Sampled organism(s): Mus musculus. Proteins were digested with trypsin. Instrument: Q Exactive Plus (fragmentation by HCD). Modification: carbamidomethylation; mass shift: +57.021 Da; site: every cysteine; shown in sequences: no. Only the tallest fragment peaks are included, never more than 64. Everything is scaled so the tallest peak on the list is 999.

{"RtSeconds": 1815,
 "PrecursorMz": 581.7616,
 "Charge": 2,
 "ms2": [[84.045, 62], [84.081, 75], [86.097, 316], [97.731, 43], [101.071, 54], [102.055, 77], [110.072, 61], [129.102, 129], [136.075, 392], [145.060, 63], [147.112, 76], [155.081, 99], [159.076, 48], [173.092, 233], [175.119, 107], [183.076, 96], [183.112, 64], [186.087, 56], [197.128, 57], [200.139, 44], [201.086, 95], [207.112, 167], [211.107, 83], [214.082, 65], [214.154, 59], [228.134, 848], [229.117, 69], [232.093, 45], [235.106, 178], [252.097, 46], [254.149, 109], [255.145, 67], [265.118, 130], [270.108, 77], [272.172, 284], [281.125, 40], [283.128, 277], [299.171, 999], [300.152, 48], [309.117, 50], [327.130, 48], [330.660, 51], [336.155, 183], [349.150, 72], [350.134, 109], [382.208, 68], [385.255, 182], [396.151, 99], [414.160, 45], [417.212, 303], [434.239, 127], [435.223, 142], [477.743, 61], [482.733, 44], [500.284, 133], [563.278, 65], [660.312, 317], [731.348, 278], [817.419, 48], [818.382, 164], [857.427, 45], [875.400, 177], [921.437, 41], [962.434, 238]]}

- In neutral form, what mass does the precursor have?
  First m/z − 1.00728, then × 2: 1161.509 Da.

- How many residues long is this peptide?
  It contains 11 residues.

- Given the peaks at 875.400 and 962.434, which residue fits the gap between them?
  They sit 87.034 apart, and that matches serine (S) (residue mass 87.032).

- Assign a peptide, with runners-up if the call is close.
  EASGSACDLPR
Est. probability: 99%
Runners-up: n/a

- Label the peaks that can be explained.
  [(175.119, "y1 +R"), (272.172, "y2 +P"), (385.255, "y3 +L"), (500.284, "y4 +D"), (660.312, "y5 +C"), (330.660, "y5^2"), (731.348, "y6 +A"), (818.382, "y7 +S"), (875.400, "y8 +G"), (962.434, "y9 +S"), (201.086, "b2 +EA"), (255.145, "y2-17"), (183.076, "b2-18"), (270.108, "b3-18"), (327.130, "b4-18"), (414.160, "b5-18"), (102.055, "a1"), (173.092, "a2"), (214.082, "internal SGS-18"), (232.093, "internal SGS"), (84.045, "E-18 immonium"), (86.097, "L/I immonium")]